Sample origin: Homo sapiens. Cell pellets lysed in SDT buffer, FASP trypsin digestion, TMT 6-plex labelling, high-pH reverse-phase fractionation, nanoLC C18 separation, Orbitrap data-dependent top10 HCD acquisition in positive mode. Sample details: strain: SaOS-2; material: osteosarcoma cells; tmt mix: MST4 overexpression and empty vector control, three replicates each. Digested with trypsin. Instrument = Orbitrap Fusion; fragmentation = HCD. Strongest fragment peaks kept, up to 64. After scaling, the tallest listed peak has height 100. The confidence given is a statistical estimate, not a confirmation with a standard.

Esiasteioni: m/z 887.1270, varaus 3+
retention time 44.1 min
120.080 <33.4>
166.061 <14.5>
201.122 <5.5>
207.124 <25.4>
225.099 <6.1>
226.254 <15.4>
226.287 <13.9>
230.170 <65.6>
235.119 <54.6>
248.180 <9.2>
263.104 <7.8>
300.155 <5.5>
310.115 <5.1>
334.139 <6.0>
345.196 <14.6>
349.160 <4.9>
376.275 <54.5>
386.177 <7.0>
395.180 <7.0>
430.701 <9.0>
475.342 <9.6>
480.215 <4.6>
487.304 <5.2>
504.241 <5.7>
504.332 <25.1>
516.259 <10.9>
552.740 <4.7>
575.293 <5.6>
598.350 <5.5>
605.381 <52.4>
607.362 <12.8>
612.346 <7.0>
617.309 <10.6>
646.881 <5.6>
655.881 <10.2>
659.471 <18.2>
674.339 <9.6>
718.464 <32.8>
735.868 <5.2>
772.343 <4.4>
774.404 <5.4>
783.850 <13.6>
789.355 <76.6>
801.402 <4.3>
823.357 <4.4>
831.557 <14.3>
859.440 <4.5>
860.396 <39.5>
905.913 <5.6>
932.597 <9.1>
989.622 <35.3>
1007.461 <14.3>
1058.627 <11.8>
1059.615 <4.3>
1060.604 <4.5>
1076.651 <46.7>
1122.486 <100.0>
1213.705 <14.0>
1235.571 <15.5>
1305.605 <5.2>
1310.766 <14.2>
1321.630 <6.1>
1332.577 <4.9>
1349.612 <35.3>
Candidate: (+229.16)-DGNTGDAFDINPHSGTIITQK(+229.16)
Conf.: confident, 99%
Other contenders: n/a
Calculated mass: 2658.3655 Da
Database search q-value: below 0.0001
Organism: Homo sapiens
Peak assignments:
120.080 <33.4> (immonium F)
166.061 <14.5> (?)
201.122 <5.5> (?)
207.124 <25.4> (int PH-CO)
225.099 <6.1> (int HS)
226.254 <15.4> (?)
226.287 <13.9> (?)
230.170 <65.6> (intact tag)
235.119 <54.6> (int PH)
248.180 <9.2> (?)
263.104 <7.8> (int FD)
300.155 <5.5> (?)
310.115 <5.1> (?)
334.139 <6.0> (int DAF)
345.196 <14.6> (b1)
349.160 <4.9> (int NPH)
376.275 <54.5> (y1)
386.177 <7.0> (?)
395.180 <7.0> (?)
430.701 <9.0> (?)
475.342 <9.6> (?)
480.215 <4.6> (?)
487.304 <5.2> (y2-NH3)
504.241 <5.7> (?)
504.332 <25.1> (y2)
516.259 <10.9> (b3)
552.740 <4.7> (?)
575.293 <5.6> (?)
598.350 <5.5> (y9-H2O++)
605.381 <52.4> (y3)
607.362 <12.8> (y9++)
612.346 <7.0> (?)
617.309 <10.6> (b4)
646.881 <5.6> (y10-H2O++)
655.881 <10.2> (y10++)
659.471 <18.2> (?)
674.339 <9.6> (?)
718.464 <32.8> (y4)
735.868 <5.2> (?)
772.343 <4.4> (?)
774.404 <5.4> (?)
783.850 <13.6> (b13-NH3++)
789.355 <76.6> (b6)
801.402 <4.3> (?)
823.357 <4.4> (?)
831.557 <14.3> (y5)
859.440 <4.5> (?)
860.396 <39.5> (b7)
905.913 <5.6> (b16-H2O++)
932.597 <9.1> (y6)
989.622 <35.3> (y7)
1007.461 <14.3> (b8)
1058.627 <11.8> (y8-H2O)
1059.615 <4.3> (y8-NH3)
1060.604 <4.5> (?)
1076.651 <46.7> (y8)
1122.486 <100.0> (b9)
1213.705 <14.0> (y9)
1235.571 <15.5> (b10)
1305.605 <5.2> (?)
1310.766 <14.2> (y10)
1321.630 <6.1> (?)
1332.577 <4.9> (b11-NH3)
1349.612 <35.3> (b11)